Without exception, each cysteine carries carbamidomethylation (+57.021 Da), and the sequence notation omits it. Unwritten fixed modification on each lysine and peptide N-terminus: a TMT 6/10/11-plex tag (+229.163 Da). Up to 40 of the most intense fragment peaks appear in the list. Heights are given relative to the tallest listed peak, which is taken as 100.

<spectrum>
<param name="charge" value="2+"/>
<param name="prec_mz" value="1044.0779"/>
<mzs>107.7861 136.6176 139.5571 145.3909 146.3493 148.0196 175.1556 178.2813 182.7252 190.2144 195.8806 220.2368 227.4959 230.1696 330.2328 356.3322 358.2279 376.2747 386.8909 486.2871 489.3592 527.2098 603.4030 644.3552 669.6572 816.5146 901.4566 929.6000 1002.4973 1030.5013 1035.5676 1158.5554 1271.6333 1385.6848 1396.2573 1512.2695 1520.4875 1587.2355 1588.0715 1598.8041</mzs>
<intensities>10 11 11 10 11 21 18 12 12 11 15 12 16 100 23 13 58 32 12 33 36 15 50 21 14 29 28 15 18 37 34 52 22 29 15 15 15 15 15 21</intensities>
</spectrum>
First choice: QQGTQEEQLNVNLK
Match probability: 0.99
Competing matches: nothing close
Modifications: only the fixed ones; Molecular formula: C83[13C]8H153N23[15N]2O30; Precursor mass error: -0.6 ppm; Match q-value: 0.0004; Protein: Basal cell adhesion molecule (Bcam, Q9R069); Protein's organism: Mus musculus; Observed mass: 2086.141 Da; Order taken from the database: G3-T4, Q5-E6
Fragment matches:
mz,ion
376.27,y1
489.36,y2
603.40,y3
816.51,y5
929.60,y6
358.23,b1
486.29,b2
644.36,b4
901.46,b6
1030.50,b7
1158.56,b8
1271.63,b9
1385.68,b10
1598.80,b12
330.23,a1
1035.57,prec-NH3 2+
230.17,cleaved tag

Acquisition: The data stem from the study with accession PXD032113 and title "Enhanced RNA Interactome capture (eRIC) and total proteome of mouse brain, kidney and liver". The sample was taken from Mus musculus. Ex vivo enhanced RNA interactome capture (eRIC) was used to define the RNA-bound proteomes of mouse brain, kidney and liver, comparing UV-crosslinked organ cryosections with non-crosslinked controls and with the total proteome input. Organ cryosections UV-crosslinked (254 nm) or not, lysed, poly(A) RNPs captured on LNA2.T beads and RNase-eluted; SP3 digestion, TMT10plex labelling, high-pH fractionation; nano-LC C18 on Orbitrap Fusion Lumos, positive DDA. Sample conditions: strain: C57BL/6J; genotype: wild type. Cleavage enzyme: trypsin. Acquisition instrument: Orbitrap Fusion Lumos.